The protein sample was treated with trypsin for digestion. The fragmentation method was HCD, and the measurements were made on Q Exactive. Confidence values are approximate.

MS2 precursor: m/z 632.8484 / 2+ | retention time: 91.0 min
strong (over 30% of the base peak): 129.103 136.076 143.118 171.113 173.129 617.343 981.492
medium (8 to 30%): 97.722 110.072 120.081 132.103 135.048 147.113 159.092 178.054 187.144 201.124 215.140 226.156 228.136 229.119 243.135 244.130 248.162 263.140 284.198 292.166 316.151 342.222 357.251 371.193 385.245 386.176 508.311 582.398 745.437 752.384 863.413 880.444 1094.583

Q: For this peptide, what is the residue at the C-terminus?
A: It is lysine (K).

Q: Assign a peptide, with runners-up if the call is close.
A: GLITQDEFLTK [near certain]

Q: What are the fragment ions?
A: immonium F at 120.08 | y1-18 at 129.10 | a2 at 143.12 | y1 at 147.11 | b2 at 171.11 | y2 at 248.16 | b3 at 284.20 | a4 at 357.25 | b4 at 385.25 | y4 at 508.31 | y6 at 752.38 | y7-17 at 863.41 | y7 at 880.44 | y8 at 981.49 | y9 at 1094.58

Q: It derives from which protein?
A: Uncharacterized protein (NEMVEDRAFT_v1g240466, A7RT03), residues 131 to 141.

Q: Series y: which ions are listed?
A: y1, y2, y4, y6, y7, y8 and y9.